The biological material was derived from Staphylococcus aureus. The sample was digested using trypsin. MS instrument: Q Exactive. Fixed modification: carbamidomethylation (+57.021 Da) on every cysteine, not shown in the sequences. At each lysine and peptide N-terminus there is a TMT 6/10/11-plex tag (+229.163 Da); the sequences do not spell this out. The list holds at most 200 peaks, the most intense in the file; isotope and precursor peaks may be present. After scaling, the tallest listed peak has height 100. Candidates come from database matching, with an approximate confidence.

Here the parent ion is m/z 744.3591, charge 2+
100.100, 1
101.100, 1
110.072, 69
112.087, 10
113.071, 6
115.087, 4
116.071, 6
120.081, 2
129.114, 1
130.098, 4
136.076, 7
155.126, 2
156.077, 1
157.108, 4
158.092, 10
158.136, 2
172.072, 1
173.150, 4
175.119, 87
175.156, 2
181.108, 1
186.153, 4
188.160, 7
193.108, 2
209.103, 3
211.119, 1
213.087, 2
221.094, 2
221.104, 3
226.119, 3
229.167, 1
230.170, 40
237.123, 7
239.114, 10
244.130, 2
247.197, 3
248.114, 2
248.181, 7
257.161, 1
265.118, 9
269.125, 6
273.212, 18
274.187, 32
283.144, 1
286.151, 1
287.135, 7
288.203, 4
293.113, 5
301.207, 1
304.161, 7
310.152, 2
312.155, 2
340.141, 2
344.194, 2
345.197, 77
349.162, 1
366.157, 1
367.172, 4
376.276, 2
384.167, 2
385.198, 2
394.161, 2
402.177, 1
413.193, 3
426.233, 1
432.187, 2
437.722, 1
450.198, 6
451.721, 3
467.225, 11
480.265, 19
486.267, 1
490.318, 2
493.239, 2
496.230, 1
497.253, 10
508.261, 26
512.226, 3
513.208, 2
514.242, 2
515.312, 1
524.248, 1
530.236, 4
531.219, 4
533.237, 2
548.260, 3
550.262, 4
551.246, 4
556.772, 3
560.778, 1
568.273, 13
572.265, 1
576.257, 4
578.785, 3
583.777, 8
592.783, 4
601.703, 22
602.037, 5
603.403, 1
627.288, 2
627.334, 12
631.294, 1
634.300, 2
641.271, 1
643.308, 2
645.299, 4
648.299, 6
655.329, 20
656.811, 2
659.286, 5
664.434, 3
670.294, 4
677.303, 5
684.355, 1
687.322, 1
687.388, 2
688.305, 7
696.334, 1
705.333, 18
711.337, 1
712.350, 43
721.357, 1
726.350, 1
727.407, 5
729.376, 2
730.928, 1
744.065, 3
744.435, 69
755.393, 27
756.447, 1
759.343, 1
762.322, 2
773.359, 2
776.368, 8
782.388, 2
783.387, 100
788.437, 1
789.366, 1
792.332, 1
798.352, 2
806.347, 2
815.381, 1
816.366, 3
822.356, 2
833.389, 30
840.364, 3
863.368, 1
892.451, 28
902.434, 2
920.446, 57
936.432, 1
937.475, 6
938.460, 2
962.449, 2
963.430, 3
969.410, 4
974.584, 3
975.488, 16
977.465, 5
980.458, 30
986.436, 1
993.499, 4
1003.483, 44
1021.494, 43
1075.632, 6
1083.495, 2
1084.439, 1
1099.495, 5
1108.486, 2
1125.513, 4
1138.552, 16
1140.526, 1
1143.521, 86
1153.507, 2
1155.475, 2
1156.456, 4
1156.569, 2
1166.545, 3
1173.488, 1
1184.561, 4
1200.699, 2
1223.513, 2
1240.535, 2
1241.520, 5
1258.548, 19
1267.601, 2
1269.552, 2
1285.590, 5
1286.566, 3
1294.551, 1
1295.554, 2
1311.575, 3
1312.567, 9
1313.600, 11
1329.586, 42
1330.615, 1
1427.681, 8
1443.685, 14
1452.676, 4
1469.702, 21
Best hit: DYFGAHTYER (confident)
PTMs: only the fixed ones
Theoretical neutral mass: 1486.7044 Da
Precursor error: -0.5 ppm
Matched intensity: 65%
Bond coverage: 9 of 9
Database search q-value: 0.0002
From protein: 6-phosphogluconate dehydrogenase, decarboxylating (gnd, Q931R3)
Annotation:
110.072	imm(H)
112.087	imm(R-NH3)
120.081	imm(F)
129.114	imm(R)
136.076	imm(Y)
157.108	y1-H2O
158.092	y1-NH3
175.119	y1
181.108	internal AH-CO
209.103	internal AH
211.119	internal HT-CO
221.104	internal HT-H2O
230.170	whole tag
237.123	internal TY-CO
239.114	internal HT
265.118	internal TY
286.151	y2-H2O
287.135	y2-NH3
293.113	internal YE
304.161	y2
310.152	internal AHT
345.197	b1
367.172	internal GAHT
384.167	internal HTY-H2O
394.161	internal TYE
402.177	internal HTY
413.193	internal FGAH
450.198	y3-NH3
451.721	b6-H2O²⁺
467.225	y3
480.265	a2
508.261	b2
531.219	internal HTYE
550.262	y4-H2O
551.246	y4-NH3
568.273	y4
572.265	y9²⁺
583.777	b8-H2O²⁺
592.783	b8²⁺
627.334	a3
648.299	b9-H2O²⁺
655.329	b3
684.355	a4
687.322	y5-H2O
688.305	y5-NH3
705.333	y5
712.350	b4
755.393	a5
759.343	y6-NH3
776.368	y6
783.387	b5
815.381	y7-H2O
816.366	y7-NH3
833.389	y7
892.451	a6
902.434	b6-H2O
920.446	b6
962.449	y8-H2O
963.430	y8-NH3
980.458	y8
993.499	a7
1003.483	b7-H2O
1021.494	b7
1125.513	y9-H2O
1143.521	y9
1156.569	a8
1166.545	b8-H2O
1184.561	b8
1313.600	b9